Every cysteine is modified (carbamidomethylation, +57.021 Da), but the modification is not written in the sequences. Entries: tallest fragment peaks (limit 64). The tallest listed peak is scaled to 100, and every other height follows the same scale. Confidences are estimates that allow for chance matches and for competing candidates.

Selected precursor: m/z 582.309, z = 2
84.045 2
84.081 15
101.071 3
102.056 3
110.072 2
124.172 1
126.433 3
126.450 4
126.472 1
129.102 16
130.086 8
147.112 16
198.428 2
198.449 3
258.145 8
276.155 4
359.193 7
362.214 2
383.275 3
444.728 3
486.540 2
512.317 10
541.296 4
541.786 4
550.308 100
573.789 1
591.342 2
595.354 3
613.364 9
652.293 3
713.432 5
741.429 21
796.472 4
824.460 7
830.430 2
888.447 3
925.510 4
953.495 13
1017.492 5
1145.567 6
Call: RLIETQM[Oxidation]EK
Probability correct: 99%
Modifications: oxidation on M7
Calculated mass: 1162.6016 Da
Matched intensity: 86%
Fragment ions: 84.045 is imm E-H2O, 84.081 is imm K-NH3, 101.071 is imm Q, 102.056 is imm E, 129.102 is y1-H2O, 130.086 is y1-NH3, 147.112 is y1, 258.145 is y2-H2O, 276.155 is y2, 359.193 is y3-CH4SO, 362.214 is b6-H2O++, 383.275 is b3, 444.728 is b7++, 512.317 is b4, 550.308 is p-CH4SO++, 573.789 is p-NH3++, 595.354 is b5-H2O, 613.364 is b5, 652.293 is y5, 713.432 is a6, 741.429 is b6, 824.460 is b7-CH4SO, 888.447 is b7, 953.495 is b8-CH4SO, 1017.492 is b8

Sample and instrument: The material is from Sordaria macrospora. Sample details: strain: R19027 (wild type); genotype: wild type; genome: PRJNA391581; material: mycelium; time: 7 days; medium: BMM liquid medium; method: trypsin digestion, pH 8. The protease here was trypsin.